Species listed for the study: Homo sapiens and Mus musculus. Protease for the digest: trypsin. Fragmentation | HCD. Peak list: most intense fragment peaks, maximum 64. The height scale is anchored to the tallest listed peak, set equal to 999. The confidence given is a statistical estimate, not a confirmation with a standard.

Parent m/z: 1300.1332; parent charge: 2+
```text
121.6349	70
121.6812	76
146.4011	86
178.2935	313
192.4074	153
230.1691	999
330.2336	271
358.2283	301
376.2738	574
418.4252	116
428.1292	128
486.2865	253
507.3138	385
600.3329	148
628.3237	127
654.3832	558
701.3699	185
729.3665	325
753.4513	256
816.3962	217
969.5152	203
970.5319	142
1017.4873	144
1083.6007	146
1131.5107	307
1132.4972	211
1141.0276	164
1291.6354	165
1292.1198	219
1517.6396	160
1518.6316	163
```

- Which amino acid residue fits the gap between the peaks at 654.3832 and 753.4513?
  A gap of 99.0681 fits valine (V), residue mass 99.0684.

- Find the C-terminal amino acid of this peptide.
  Lysine (K).

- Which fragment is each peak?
  376.27 is y1, 507.31 is y2, 654.38 is y3, 753.45 is y4, 969.52 is y6, 358.23 is b1, 486.29 is b2, 600.33 is b3, 729.37 is b4, 816.40 is b5, 1131.51 is b8, 1517.64 is b11, 330.23 is a1, 1291.64 is precursor-17^2, 230.17 is cleaved tag, 1518.63 is b11 iso1

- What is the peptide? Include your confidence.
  {"[+229.1629]-QQNESAEDEQELSEVFMK[+229.1629]": "99%"}

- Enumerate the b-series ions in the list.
  b1, b2, b3, b4, b5, b8 and b11.

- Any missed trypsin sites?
  None were missed.